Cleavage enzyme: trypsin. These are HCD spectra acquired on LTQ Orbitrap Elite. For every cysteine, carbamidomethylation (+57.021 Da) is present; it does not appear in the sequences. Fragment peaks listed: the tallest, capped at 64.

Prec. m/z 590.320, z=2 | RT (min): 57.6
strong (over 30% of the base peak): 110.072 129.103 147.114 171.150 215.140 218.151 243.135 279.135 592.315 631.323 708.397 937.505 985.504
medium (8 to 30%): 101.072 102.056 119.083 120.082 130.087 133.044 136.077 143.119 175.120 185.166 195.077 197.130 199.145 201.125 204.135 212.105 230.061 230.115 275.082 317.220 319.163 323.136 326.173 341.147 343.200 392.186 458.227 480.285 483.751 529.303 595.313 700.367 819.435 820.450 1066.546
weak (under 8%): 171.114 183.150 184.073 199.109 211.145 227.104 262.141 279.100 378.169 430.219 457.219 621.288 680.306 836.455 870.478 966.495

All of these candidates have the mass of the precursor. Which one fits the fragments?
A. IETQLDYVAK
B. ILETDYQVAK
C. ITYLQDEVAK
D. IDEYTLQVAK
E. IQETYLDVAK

(A)

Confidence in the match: near certain, 99%
Fragment ions:
Imm-Q: 101.072
Imm-E: 102.056
y1-H2O+: 129.103
y1-NH3+: 130.087
Imm-Y: 136.077
y1+: 147.114
y2-NH3+: 201.125
a2+: 215.140
y2+: 218.151
b2+: 243.135
y3+: 317.220
b3-H2O+: 326.173
int(TQL): 343.200
int(DYV): 378.169
int(LDY): 392.186
int(TQLD): 458.227
y4+: 480.285
y5+: 595.313
y6+: 708.397
y7-NH3+: 819.435
y7+: 836.455
y8+: 937.505
y9+: 1066.546